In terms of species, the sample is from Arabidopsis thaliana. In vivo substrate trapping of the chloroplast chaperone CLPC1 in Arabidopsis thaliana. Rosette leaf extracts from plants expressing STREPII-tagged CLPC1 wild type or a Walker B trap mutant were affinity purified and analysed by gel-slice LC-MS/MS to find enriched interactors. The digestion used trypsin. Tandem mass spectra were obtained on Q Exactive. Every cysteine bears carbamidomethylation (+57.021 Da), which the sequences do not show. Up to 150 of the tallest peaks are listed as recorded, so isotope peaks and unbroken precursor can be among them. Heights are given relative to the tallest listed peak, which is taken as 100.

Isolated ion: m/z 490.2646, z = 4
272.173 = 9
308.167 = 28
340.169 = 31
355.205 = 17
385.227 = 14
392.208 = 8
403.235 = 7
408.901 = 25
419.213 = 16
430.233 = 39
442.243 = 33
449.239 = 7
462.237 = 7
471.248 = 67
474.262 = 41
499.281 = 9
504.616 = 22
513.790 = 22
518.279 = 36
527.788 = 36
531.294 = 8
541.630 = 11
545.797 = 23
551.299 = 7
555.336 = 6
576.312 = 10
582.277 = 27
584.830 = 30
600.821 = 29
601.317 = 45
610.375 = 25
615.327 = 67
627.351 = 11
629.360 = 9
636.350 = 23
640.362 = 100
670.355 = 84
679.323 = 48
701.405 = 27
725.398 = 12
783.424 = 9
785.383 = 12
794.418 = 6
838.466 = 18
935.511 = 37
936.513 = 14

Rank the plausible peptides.
1. ARVDLDDRLPKPYM(ox)PR (prob. 99%)

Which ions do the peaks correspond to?
272.173 = y(2) | 308.167 = y(5)-CH4SO²⁺ | 340.169 = y(5)²⁺ | 419.213 = y(3) | 430.233 = y(10)³⁺ | 442.243 = b(4) | 462.237 = b(8)-H2O²⁺ | 471.248 = b(8)²⁺ | 474.262 = precursor-CH4SO⁴⁺ | 518.279 = y(4)-CH4SO | 527.788 = b(9)²⁺ | 555.336 = b(5) | 576.312 = b(10)²⁺ | 582.277 = y(4) | 615.327 = y(5)-CH4SO | 640.362 = b(11)²⁺ | 670.355 = b(6) | 679.323 = y(5) | 785.383 = b(7)

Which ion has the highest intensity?
Assignment for m/z 640.362: b(11)²⁺, i.e. the first 11 residues (ARVDLDDRLPK), charge 2+.